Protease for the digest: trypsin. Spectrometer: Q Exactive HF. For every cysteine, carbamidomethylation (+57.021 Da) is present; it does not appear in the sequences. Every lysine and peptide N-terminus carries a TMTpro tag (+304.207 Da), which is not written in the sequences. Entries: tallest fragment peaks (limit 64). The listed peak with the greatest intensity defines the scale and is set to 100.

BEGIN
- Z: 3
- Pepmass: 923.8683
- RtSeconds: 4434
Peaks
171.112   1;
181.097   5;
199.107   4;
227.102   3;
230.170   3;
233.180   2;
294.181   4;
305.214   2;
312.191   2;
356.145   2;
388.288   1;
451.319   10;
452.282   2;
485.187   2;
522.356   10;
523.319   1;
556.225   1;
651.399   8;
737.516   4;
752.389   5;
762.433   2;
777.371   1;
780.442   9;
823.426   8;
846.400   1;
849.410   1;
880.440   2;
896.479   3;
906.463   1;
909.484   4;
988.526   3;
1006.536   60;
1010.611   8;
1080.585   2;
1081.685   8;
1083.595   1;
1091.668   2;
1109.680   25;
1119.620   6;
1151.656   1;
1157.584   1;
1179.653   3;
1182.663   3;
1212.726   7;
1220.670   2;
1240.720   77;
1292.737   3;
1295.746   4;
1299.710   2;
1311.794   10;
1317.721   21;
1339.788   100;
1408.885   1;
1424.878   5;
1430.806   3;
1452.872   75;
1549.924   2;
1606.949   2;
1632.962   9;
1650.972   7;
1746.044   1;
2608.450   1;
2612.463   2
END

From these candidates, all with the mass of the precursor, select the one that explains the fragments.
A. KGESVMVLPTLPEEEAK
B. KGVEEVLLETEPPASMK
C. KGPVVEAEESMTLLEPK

Pick A, KGESVMVLPTLPEEEAK.

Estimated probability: 0.99
Ion assignments:
| m/z | ion |
|---|---|
| 171.112 | int PT-CO |
| 181.097 | int PT-H2O |
| 199.107 | int PT |
| 227.102 | int PE |
| 294.181 | int LPT-H2O |
| 305.214 | intact tag |
| 312.191 | int LPT |
| 356.145 | int PEE |
| 451.319 | y1+ |
| 485.187 | int PEEE |
| 522.356 | y2+ |
| 556.225 | int PEEEA |
| 651.399 | y3+ |
| 737.516 | b1+ |
| 762.433 | y4-H2O+ |
| 780.442 | y4+ |
| 909.484 | y5+ |
| 988.526 | y15++ |
| 1006.536 | y6+ |
| 1010.611 | b4+ |
| 1081.685 | a5+ |
| 1091.668 | b5-H2O+ |
| 1109.680 | b5+ |
| 1119.620 | y7+ |
| 1212.726 | a6+ |
| 1220.670 | y8+ |
| 1240.720 | b6+ |
| 1299.710 | y9-H2O+ |
| 1311.794 | a7+ |
| 1317.721 | y9+ |
| 1339.788 | b7+ |
| 1424.878 | a8+ |
| 1430.806 | y10+ |
| 1452.872 | b8+ |
| 1549.924 | b9+ |
| 1632.962 | b10-H2O+ |
| 1650.972 | b10+ |
| 1746.044 | b11-H2O+ |